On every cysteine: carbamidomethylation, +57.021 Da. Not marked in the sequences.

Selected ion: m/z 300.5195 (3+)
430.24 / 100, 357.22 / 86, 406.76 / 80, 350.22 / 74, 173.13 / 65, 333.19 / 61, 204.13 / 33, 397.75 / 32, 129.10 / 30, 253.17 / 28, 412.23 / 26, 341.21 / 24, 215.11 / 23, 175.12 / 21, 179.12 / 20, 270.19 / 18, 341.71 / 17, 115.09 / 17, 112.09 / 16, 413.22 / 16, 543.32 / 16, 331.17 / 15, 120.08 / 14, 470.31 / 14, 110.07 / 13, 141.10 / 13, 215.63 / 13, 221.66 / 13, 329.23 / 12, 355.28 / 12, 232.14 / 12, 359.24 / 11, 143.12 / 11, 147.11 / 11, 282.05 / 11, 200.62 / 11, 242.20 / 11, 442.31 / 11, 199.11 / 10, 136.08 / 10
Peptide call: RISLASPR
Est. probability: 90%
Mods: none | Molecular formula: C38H70N14O11 | Theoretical neutral mass: 898.5348 Da | Precursor error: +2.0 ppm | Matched intensity: 40% | Cleavages seen: 4 of 7 | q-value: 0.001 | Protein's organism: Equus caballus | Precursor neutral mass: 898.537 Da
Interpreted peaks:
175.12,y1+
430.24,y4+
215.63,y4++
543.32,y5+
270.19,b2+
357.22,b3+
179.12,b3++
470.31,b4+
412.23,y4-H2O+
413.22,y4-NH3+
253.17,b2-NH3+
242.20,a2+
329.23,a3+
442.31,a4+
112.09,imm. R-NH3

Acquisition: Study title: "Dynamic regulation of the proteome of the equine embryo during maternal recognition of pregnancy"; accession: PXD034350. Species: Equus caballus. Sample details: material: embryo (conceptus). The peptides result from digestion with trypsin. Which instrument and fragmentation? Q Exactive HF and HCD.